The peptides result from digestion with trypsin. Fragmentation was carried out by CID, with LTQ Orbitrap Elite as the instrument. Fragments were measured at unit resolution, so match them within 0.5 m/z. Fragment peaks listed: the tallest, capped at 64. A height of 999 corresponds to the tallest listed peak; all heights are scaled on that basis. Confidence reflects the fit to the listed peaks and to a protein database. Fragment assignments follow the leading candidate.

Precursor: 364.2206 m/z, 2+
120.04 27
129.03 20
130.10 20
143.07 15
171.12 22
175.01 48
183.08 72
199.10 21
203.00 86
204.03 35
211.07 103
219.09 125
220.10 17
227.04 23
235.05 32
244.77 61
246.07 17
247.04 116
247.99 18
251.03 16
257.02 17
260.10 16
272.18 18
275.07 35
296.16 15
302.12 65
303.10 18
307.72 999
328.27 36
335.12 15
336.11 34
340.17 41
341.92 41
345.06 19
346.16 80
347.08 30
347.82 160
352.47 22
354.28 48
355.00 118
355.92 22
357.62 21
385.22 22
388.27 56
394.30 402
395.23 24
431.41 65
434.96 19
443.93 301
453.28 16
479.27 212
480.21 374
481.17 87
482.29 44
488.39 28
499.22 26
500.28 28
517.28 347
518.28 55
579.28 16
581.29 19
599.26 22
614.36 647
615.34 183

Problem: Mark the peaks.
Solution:
275.07	y3
388.27	y4
517.28	y5
614.36	y6
307.72	y6++
211.07	b2
340.17	b3
130.10	y1-NH3
499.22	y5-H2O
500.28	y5-NH3
183.08	a2
355.00	p-H2O++
518.28	y5 M+1
615.34	y6 M+1

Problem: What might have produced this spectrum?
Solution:
- LPEIAGK [confident, 99%]